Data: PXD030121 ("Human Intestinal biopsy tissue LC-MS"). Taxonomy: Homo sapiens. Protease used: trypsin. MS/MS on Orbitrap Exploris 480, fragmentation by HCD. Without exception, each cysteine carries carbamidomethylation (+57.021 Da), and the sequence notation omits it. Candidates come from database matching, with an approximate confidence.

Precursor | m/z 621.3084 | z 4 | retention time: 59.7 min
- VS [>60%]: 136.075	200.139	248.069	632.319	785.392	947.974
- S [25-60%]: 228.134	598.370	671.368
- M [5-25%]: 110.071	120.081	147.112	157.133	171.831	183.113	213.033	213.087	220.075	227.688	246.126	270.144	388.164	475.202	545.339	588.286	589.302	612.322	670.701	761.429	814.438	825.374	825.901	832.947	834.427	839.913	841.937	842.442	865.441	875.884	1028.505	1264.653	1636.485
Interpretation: SCINLPDIPHASWETYPRPTK
P(correct): 99%
PTMs: only the fixed ones | Theoretical neutral mass: 2481.2111 Da | Error: -2.6 ppm | Taxon: Homo sapiens | Precursor neutral mass: 2481.204 Da | Residues the ladder does not order: S1-C2, I3-N4, P6-D7, P9-S12, W13-T15, P17-T20
Identified fragments: y16²⁺ 947.974, b2 248.069, y16³⁺ 632.319, y13²⁺ 785.392, immonium Y 136.075, internal-IN-CO 200.139, internal-IN 228.134, y5 598.370, y14²⁺+i 842.442, y6 761.429, internal-PD 213.087, y14²⁺ 841.937, b5 588.286, a2 220.075, internal-CIN 388.164, immonium H 110.071, y9²⁺ 589.302, y1 147.112, b4 475.202